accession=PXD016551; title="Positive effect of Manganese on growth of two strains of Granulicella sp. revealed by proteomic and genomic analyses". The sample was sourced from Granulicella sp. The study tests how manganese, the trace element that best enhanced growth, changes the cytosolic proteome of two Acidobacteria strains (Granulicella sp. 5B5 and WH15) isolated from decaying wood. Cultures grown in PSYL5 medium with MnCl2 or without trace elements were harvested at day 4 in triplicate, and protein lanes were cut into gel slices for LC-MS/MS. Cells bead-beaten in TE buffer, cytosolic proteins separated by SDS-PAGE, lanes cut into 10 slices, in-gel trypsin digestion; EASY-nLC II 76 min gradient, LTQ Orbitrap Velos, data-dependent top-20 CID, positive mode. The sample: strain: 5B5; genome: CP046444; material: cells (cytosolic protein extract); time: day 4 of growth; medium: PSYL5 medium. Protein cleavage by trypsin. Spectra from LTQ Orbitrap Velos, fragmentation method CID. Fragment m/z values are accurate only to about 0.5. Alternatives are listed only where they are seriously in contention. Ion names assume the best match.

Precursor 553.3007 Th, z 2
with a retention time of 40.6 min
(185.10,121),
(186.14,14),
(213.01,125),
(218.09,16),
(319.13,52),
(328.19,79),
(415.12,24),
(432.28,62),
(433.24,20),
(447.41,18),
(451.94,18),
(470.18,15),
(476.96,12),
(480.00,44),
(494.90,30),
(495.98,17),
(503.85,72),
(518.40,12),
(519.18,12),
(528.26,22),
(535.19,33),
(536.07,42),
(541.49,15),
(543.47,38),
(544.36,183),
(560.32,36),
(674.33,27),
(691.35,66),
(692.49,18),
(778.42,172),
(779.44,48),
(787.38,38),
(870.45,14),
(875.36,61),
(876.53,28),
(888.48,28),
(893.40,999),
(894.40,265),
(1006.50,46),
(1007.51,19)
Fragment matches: 218.09 y2; 319.13 y3; 432.28 y4; 560.32 y5; 691.35 y6; 778.42 y7; 893.40 y8; 1006.50 y9; 503.85 y9^2; 213.01 b2; 328.19 b3; 415.12 b4; 787.38 b7; 888.48 b8; 875.36 y8-H2O; 494.90 y9-H2O^2; 528.26 b5-H2O; 870.45 b8-H2O; 185.10 a2; 544.36 precursor-H2O^2; 433.24 y4 isotope; 692.49 y6 isotope; 779.44 y7 isotope; 876.53 y8-H2O isotope; 894.40 y8 isotope; 1007.51 y9 isotope
Best candidate: VLDSMQLTAK 99%
Modifications: none; Calculated monoisotopic mass: 1104.5849 Da; Mass error: +1.8 ppm; Cleavages seen: 8 of 9; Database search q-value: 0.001; From protein: Thioredoxin peroxidase (GRAN_0927, A0A4Q0T2Z4); Residues: 162-171; Observed mass: 1104.587 Da; Order not fixed by the main ion series: A9-K10